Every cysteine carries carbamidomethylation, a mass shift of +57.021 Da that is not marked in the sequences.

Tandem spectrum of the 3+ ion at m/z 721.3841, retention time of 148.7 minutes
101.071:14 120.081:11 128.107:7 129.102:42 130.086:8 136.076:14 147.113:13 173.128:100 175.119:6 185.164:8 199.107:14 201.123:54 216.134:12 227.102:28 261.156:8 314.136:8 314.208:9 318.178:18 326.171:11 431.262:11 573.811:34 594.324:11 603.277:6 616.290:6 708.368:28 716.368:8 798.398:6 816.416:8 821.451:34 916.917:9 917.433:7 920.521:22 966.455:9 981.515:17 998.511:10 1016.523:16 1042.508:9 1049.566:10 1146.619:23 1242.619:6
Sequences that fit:
1. TVLSKPTDSSPEVINYLGNK (99%)
PTMs: none | Intensity explained: 83% | Bond coverage: 12 of 19 | Protein match: Serine/threonine-protein kinase SMG1 (SMG1, Q96Q15) | Residues: 1170-1189 | Organism: Homo sapiens | Measured neutral mass: 2161.130 Da
Fragment ions:
101.071 14 unknown
120.081 11 unknown
128.107 7 unknown
129.102 42 y1-H2O
130.086 8 y1-NH3
136.076 14 Y immonium
147.113 13 y1
173.128 100 a2
175.119 6 unknown
185.164 8 unknown
199.107 14 int. PT
201.123 54 b2
216.134 12 y4^2
227.102 28 int. PE
261.156 8 y2
314.136 8 int. PTD
314.208 9 b3
318.178 18 y3
326.171 11 int. PEV
431.262 11 y4
573.811 34 y10^2
594.324 11 y5
603.277 6 unknown
616.290 6 unknown
708.368 28 y6
716.368 8 unknown
798.398 6 unknown
816.416 8 unknown
821.451 34 y7
916.917 9 unknown
917.433 7 unknown
920.521 22 y8
966.455 9 unknown
981.515 17 y18^2
998.511 10 b10-H2O
1016.523 16 b10
1042.508 9 unknown
1049.566 10 y9
1146.619 23 y10
1242.619 6 b12

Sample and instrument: Species of origin: Homo sapiens. Sample conditions: material: cell line; strain: SKOV3IP1. Digestion: trypsin. Peptides were fragmented with HCD.